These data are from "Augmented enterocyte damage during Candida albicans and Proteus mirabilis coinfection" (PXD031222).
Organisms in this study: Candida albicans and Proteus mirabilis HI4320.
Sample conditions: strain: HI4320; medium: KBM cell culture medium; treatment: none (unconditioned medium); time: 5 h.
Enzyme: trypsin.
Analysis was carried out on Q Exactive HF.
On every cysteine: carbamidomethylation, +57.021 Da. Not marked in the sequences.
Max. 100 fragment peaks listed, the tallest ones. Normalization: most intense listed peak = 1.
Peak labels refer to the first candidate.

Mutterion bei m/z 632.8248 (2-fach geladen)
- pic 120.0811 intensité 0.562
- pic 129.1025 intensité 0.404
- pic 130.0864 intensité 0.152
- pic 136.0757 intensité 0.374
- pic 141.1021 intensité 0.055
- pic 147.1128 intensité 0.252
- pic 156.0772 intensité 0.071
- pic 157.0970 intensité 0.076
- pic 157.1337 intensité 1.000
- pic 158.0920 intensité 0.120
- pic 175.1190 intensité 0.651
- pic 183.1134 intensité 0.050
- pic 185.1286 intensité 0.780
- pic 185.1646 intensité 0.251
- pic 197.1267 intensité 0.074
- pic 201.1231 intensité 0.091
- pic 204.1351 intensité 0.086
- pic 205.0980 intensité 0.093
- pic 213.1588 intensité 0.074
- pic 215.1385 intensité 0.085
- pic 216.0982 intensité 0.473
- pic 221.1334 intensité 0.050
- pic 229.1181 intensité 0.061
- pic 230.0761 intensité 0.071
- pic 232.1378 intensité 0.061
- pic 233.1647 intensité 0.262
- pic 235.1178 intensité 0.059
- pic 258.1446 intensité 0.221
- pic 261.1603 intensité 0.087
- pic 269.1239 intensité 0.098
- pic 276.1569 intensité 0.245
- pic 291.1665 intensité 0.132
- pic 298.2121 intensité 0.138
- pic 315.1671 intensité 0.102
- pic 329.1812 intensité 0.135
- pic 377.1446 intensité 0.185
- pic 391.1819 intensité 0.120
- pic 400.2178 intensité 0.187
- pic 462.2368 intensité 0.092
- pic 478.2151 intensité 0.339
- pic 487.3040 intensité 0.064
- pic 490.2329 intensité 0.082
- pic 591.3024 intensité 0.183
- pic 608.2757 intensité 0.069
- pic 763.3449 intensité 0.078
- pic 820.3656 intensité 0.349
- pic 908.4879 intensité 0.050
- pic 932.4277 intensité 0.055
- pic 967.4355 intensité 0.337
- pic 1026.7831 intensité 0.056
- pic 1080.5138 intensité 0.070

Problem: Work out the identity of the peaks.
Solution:
ion	m/z
y1	147.1128
y2	276.1569
y3	391.1819
y4	478.2151
y5	591.3024
y7	763.3449
y8	820.3656
y9	967.4355
y10	1080.5138
b2	185.1286
b3	298.2121
y1-18	129.1025
y1-17	130.0864
y2-18	258.1446
a2	157.1337
internal IS-18	183.1134
internal IS	201.1231
internal FG	205.0980
internal DI	229.1181
internal GGD	230.0761
internal IF-28	233.1647
internal IF	261.1603
internal FGGD	377.1446
immonium F	120.0811

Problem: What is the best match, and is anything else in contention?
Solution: AIIFGGDISDEK
Confidence: high

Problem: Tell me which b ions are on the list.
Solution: b2 and b3.

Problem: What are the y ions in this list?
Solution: y1, y2, y3, y4, y5, y7, y8, y9 and y10.